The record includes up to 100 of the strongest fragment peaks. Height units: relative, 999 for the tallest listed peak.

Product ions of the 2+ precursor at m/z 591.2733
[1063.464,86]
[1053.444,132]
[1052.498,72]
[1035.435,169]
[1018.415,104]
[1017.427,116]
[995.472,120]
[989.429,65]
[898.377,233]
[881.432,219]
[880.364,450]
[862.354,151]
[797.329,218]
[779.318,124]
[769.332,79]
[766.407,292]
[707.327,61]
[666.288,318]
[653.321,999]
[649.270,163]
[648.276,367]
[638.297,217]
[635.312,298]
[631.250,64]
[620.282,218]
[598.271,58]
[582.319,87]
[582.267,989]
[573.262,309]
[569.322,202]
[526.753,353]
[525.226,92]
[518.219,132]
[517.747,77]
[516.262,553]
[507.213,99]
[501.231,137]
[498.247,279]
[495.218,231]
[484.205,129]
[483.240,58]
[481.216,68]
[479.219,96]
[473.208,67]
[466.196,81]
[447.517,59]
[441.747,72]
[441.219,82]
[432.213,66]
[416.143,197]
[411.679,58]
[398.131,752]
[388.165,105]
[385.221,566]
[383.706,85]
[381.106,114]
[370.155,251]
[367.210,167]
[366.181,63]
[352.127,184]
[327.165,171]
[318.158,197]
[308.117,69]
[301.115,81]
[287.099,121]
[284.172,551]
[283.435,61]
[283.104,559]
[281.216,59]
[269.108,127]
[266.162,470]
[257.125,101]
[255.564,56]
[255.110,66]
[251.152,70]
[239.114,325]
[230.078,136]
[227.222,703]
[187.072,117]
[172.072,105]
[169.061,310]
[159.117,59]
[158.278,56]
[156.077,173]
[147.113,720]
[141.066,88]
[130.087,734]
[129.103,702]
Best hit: EGNDLHMTHK (confidence 99%)
Modifications: none
Molecular formula: C48H76N16O17S
Monoisotopic mass: 1180.5295 Da
Share of listed intensity explained: 75%
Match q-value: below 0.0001
Protein: DnaJ homolog subfamily A member 2 (dnaja2a, Q7ZUP5)
Residues: 264-273
Taxon: Danio rerio
Precursor neutral mass: 1180.532 Da
Labelled peaks: 147.113 is y1; 284.172 is y2; 385.221 is y3; 516.262 is y4; 653.321 is y5; 327.165 is y5²⁺; 766.407 is y6; 383.706 is y6²⁺; 881.432 is y7; 441.219 is y7²⁺; 995.472 is y8; 498.247 is y8²⁺; 1052.498 is y9; 526.753 is y9²⁺; 187.072 is b2; 301.115 is b3; 416.143 is b4; 666.288 is b6; 797.329 is b7; 898.377 is b8; 1035.435 is b9; 518.219 is b9²⁺; 129.103 is y1-H2O; 130.087 is y1-NH3; 266.162 is y2-H2O; 367.210 is y3-H2O; 635.312 is y5-H2O; 318.158 is y5-H2O²⁺; 432.213 is y7-H2O²⁺; 517.747 is y9-H2O²⁺; 169.061 is b2-H2O; 283.104 is b3-H2O; 398.131 is b4-H2O; 648.276 is b6-H2O; 779.318 is b7-H2O; 880.364 is b8-H2O; 1017.427 is b9-H2O; 1018.415 is b9-NH3; 769.332 is a7; 582.267 is parent-H2O²⁺; 172.072 is internal GN; 230.078 is internal ND; 239.114 is internal TH; 251.152 is internal LH; 269.108 is internal HM; 287.099 is internal GND; 366.181 is internal DLH; 370.155 is internal HMT; 483.240 is internal LHMT; 507.213 is internal HMTH

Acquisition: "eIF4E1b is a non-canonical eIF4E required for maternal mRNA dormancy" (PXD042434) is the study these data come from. The sample analysed here came from Danio rerio. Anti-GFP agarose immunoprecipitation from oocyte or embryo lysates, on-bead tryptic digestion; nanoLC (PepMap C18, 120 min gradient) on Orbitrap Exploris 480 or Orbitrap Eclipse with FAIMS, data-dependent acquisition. Enzymatic digestion was performed using trypsin. Which fragmentation method? HCD.